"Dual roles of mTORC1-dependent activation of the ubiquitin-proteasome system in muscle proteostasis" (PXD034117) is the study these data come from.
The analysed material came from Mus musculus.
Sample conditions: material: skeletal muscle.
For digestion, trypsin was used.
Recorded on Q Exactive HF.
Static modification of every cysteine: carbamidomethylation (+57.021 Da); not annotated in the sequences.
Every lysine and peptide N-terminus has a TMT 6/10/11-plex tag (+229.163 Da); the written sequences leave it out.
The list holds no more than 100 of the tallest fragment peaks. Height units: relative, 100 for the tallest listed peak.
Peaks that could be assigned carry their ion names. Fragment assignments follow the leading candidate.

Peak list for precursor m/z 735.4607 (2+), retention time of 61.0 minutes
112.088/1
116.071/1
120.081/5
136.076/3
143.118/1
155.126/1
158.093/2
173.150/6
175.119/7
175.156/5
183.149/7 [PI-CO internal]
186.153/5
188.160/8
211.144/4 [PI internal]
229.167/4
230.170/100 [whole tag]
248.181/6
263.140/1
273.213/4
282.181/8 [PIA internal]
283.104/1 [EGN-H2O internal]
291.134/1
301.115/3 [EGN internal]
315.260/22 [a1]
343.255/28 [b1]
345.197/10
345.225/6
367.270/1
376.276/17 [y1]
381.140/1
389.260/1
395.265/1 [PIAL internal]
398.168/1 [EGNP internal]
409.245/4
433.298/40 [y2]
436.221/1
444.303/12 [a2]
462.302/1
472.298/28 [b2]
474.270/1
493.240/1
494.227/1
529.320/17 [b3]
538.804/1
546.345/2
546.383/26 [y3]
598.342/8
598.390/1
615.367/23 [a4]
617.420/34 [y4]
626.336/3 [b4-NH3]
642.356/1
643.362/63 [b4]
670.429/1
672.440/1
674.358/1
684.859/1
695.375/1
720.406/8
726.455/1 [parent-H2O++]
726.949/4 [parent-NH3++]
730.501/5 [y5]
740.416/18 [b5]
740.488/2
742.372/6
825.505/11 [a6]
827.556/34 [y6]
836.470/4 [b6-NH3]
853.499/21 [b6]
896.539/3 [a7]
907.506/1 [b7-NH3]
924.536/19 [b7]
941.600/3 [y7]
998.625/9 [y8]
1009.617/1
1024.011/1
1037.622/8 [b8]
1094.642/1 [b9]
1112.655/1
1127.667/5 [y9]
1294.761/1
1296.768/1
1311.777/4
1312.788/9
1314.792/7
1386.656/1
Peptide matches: {"LEGNPIALGK": "99%"}
Modifications: only the fixed ones
Chemical formula: C61[13C]8H118N14[15N]2O18
Calculated monoisotopic mass: 1468.9019 Da
Bond coverage: 9 of 9
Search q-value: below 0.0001
Species: Mus musculus